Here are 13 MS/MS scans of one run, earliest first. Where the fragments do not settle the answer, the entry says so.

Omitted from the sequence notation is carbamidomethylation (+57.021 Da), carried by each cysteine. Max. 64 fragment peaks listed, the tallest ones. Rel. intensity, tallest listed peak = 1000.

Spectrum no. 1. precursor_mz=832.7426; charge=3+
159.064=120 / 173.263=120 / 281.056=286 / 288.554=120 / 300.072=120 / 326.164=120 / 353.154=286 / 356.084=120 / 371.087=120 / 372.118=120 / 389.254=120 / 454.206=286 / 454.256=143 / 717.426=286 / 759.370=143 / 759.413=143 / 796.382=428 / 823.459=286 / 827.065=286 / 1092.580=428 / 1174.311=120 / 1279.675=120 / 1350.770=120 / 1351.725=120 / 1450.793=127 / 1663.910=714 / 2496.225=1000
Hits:
1) SQHTTTHHTDAVLSLAHNQNQR, probability 0.60
Explained peaks:
353.154 b3
454.206 b4
796.382 y6
827.065 p-NH3^3+
1279.675 y11
2496.225 p

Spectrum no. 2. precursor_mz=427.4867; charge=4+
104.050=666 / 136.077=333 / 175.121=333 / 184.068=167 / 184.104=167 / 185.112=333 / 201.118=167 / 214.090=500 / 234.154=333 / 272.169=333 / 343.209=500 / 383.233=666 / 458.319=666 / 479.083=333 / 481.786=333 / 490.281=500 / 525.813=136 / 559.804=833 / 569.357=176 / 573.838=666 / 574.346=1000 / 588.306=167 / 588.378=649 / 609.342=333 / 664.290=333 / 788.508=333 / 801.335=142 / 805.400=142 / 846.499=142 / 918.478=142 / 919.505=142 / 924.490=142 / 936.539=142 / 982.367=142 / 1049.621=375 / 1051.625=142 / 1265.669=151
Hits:
1) LVHKDPDLAEVFAPR, probability 0.90
Theoretical neutral mass: 1705.9152 Da | Intensity explained: 22%
Explained peaks:
175.121 y1
272.169 y2
343.209 y3
490.281 y4
559.804 b10^2+
609.342 b11^2+

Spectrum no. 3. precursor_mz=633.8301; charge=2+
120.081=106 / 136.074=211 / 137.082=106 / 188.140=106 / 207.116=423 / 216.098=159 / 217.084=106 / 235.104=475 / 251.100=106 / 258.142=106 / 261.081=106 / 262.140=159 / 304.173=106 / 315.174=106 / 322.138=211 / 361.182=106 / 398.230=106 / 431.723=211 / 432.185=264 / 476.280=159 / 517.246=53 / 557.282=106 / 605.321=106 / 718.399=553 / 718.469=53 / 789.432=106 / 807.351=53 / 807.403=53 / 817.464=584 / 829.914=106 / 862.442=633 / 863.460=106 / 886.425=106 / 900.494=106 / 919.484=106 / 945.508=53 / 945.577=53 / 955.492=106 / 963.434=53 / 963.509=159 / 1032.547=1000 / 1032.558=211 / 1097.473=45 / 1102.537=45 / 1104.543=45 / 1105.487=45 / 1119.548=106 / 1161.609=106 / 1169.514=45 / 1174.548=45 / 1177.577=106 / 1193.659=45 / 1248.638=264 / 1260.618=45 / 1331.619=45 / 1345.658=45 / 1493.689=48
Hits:
1) AYSQVLELTDK, probability 0.99
Theoretical neutral mass: 1265.6503 Da | Intensity explained: 38%
Explained peaks:
136.074 immonium Y
207.116 a2
235.104 b2
262.140 y2
322.138 b3
432.185 b4-H2O
476.280 y4
605.321 y5
718.399 y6
817.464 y7
945.508 y8
1032.558 y9
1102.537 b10-H2O

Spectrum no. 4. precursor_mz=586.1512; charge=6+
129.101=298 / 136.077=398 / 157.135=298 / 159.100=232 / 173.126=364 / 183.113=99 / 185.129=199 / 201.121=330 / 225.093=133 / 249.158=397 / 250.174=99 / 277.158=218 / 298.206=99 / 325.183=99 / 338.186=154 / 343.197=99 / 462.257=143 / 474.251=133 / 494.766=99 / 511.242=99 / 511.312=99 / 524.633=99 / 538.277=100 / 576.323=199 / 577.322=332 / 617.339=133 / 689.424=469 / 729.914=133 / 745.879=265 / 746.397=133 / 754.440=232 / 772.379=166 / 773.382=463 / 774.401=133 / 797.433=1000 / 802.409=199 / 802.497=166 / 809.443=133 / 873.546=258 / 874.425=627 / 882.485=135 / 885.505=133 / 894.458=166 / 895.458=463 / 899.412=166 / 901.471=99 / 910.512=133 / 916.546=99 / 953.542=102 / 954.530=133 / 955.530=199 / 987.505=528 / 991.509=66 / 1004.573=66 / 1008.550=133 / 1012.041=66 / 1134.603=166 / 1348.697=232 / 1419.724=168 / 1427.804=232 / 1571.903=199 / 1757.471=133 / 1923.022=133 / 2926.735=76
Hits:
1) LNHKVTDLSLYDLKGAPGVAADVSHIPTHSTVR, probability 0.90
Theoretical neutral mass: 3510.8583 Da | Intensity explained: 19%
Explained peaks:
136.077 immonium Y
617.339 y11^2+
797.433 y7
910.512 y8
1008.550 b9
1134.603 y10
1348.697 y12
1419.724 y13
1923.022 b18

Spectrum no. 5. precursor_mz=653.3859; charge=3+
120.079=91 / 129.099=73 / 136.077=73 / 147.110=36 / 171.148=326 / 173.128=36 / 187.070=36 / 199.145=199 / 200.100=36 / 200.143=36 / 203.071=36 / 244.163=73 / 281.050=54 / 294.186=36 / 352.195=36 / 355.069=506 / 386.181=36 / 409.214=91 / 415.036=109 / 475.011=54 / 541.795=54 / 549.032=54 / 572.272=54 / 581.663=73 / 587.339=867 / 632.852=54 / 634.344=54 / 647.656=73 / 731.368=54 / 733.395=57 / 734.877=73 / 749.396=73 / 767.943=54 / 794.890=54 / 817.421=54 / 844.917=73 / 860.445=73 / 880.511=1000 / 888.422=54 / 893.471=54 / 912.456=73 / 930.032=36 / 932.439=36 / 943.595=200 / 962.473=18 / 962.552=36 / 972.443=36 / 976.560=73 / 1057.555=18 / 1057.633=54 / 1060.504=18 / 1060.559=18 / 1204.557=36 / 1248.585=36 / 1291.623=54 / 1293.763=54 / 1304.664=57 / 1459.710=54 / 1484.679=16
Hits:
1) VVPQLQHVNPSVVLTSIK, probability 0.90
Theoretical neutral mass: 1957.1360 Da | Intensity explained: 48%
Explained peaks:
147.110 y1
171.148 a2
199.145 b2
587.339 y16^3+
767.943 y14^2+
880.511 y16^2+
930.032 y17^2+
943.595 y9
1057.633 y10
1293.763 y12

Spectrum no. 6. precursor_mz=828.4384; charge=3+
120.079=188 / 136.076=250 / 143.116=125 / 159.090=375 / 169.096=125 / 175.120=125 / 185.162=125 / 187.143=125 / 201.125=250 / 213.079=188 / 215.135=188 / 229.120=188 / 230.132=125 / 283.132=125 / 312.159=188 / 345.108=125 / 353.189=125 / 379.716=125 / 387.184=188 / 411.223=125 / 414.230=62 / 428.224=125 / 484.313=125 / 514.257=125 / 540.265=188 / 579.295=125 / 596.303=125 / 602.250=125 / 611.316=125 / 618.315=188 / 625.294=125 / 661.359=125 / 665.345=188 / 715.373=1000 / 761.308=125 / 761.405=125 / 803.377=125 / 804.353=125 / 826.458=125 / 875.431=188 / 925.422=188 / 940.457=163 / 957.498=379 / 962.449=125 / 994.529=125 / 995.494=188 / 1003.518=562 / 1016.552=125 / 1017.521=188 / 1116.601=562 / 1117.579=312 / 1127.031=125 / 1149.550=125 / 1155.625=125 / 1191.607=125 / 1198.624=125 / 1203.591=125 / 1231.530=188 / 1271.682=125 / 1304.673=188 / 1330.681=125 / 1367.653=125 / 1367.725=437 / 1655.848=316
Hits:
1) ISTKPDFDVIPDVVEIPSEVQR, probability 0.90
Theoretical neutral mass: 2482.2955 Da | Intensity explained: 41%
Explained peaks:
120.079 immonium F
175.120 y1
201.125 b2
312.159 internal-PDV
411.223 internal-PDVV
514.257 y4-NH3
540.265 internal-PDVVE
618.315 y5
715.373 y6
940.457 y8-NH3
957.498 y8
1003.518 b9
1116.601 b10
1155.625 y10
1367.725 y12
1655.848 b15

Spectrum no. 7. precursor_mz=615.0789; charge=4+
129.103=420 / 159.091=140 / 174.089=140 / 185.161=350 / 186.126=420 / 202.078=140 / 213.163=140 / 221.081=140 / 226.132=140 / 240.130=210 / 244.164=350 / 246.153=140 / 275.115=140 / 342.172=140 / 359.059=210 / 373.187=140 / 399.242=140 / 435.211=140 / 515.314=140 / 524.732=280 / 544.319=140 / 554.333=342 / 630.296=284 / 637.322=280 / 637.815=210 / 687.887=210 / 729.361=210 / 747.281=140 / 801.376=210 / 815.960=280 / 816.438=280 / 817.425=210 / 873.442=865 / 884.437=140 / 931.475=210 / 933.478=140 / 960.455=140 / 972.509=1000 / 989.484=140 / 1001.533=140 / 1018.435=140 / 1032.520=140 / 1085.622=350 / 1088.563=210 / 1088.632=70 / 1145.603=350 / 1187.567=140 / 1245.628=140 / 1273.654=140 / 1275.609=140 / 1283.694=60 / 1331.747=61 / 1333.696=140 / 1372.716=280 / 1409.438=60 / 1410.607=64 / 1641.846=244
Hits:
1) GKPFQCTIGVGQVIVGWDTGIPK, probability 0.90
Theoretical neutral mass: 2456.2886 Da | Intensity explained: 43%
Explained peaks:
129.103 y1-H2O
159.091 immonium W
186.126 b2
244.164 y2
373.187 internal-PFQ
515.314 y5
637.322 b12^2+
801.376 b7-H2O
816.438 y7
873.442 y8
972.509 y9
989.484 b9
1088.563 b10
1273.654 b12
1372.716 b13
1641.846 b16

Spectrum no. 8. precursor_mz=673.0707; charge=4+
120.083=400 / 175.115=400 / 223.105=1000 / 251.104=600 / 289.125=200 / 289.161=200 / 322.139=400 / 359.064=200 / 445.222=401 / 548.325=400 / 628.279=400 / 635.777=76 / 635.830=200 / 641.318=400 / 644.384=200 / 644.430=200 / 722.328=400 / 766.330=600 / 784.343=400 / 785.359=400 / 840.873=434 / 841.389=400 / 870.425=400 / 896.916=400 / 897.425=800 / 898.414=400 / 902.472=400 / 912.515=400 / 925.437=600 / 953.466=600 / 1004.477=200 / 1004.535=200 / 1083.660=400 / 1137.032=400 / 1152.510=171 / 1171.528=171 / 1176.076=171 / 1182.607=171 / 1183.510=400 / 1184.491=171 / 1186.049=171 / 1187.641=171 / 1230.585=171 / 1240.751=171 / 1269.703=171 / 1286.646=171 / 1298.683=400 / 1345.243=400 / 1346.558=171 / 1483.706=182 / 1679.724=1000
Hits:
1) SYAPTYTLLGYLYEEHFDDHVR, probability 0.90
Theoretical neutral mass: 2688.2496 Da | Intensity explained: 45%
Explained peaks:
120.083 immonium F
175.115 y1
223.105 a2
251.104 b2
322.139 b3
766.330 b7-H2O
784.343 b7
896.916 y14^2+
897.425 b8
925.437 y7
953.466 y15^2+
1176.076 y19-NH3^2+
1183.510 y9
1230.585 b11
1346.558 y10
1679.724 y13

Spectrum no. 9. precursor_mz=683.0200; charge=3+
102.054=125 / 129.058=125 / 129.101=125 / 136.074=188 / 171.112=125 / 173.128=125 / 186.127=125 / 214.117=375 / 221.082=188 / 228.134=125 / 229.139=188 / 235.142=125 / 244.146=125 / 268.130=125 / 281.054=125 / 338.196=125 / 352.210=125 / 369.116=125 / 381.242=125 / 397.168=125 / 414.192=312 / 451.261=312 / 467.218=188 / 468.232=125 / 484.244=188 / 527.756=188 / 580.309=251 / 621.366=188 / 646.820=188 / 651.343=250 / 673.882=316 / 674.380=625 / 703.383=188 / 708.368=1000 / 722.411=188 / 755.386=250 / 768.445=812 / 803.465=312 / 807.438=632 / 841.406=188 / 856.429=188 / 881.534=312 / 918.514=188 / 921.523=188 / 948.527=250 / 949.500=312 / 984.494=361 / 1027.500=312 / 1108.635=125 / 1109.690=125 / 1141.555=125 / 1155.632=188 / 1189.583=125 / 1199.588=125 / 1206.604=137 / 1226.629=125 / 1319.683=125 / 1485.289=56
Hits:
1) NVAESLNIGDNLVGEYLAR, probability 0.90
Theoretical neutral mass: 2046.0382 Da | Intensity explained: 28%
Explained peaks:
102.054 immonium E
136.074 immonium Y
186.127 a2
214.117 b2
268.130 b3-NH3
397.168 b4-NH3
414.192 b4
651.343 y5
708.368 y6
807.438 y7
1189.583 y11-NH3
1206.604 y11
1319.683 y12

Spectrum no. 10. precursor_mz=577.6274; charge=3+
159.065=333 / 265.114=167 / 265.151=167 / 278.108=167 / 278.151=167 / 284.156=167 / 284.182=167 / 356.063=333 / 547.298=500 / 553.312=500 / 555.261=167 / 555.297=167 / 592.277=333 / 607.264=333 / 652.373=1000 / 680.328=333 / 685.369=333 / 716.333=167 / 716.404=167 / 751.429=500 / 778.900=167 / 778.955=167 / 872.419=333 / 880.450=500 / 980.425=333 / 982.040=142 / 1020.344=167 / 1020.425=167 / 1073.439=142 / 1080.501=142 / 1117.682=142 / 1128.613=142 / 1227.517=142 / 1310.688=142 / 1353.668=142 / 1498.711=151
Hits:
1) ITYNDMLEVVAATYK, probability 0.90
Theoretical neutral mass: 1729.8597 Da | Intensity explained: 26%
Explained peaks:
607.264 b5
652.373 y6
751.429 y7
980.425 b8
1353.668 y12
1498.711 y13-H2O

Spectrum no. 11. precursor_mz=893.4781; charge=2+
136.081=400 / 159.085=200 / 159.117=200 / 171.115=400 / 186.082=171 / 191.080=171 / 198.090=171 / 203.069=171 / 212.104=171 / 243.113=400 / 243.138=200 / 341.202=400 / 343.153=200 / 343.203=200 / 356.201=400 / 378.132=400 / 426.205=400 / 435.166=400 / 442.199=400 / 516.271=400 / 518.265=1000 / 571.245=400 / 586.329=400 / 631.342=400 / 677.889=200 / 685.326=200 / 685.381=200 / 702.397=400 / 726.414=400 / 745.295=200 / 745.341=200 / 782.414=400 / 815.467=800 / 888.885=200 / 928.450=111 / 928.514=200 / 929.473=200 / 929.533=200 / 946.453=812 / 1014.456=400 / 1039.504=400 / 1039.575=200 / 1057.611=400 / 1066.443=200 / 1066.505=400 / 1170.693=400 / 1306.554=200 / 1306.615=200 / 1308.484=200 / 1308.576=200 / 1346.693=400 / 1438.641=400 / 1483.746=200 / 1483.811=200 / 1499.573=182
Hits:
1) WVGGSELELLAIATNGR, probability 0.90
Theoretical neutral mass: 1784.9421 Da | Intensity explained: 23%
Explained peaks:
518.265 y5
631.342 y6
685.381 y13-NH3^2+
702.397 y7
815.467 y8
1039.575 y10-H2O
1057.611 y10
1170.693 y11
1483.746 y15-NH3

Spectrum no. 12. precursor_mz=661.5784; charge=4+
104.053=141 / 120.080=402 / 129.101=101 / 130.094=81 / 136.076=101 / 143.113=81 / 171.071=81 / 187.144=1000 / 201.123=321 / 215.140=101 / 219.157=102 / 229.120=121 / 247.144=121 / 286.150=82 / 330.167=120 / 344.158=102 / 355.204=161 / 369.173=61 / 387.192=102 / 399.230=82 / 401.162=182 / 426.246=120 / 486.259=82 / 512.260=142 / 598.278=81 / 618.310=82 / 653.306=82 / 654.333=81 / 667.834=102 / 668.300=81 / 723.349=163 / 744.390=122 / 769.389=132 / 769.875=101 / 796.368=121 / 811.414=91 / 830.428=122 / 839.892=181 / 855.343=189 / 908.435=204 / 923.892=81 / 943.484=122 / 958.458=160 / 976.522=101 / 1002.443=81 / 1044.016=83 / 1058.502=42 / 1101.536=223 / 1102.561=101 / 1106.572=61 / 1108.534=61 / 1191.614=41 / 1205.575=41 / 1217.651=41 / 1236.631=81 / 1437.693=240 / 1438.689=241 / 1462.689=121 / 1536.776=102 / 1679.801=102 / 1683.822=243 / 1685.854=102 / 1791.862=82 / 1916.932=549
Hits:
1) TIDIDGLTMFVMAMQGMKPHHAAK, probability 0.90
Theoretical neutral mass: 2642.2841 Da | Intensity explained: 40%
Explained peaks:
104.053 immonium M
120.080 immonium F
129.101 y1-H2O
187.144 a2
201.123 y2-NH3
215.140 b2
330.167 b3
426.246 y4
618.310 y11^2+
811.414 b8-H2O
958.458 y17^2+
976.522 y9
1437.693 y13
1438.689 y13 M+1
1536.776 y14
1683.822 y15

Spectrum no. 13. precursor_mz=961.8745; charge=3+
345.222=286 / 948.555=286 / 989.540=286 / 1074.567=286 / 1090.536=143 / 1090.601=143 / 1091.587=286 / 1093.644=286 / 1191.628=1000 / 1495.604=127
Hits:
1) RGVPPGAILSFINTLGVTTSTTNIQAVR, probability 0.60
Explained peaks:
345.222 y3
948.555 b10
989.540 y9
1090.601 y10
1191.628 y11

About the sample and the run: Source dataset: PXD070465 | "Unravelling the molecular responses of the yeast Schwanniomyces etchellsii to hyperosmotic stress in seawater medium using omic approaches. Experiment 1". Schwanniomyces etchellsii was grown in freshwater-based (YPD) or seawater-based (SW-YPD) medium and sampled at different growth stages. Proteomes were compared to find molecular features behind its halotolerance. Enzyme used for proteolysis: trypsin. The instrument used was TripleTOF 6600+.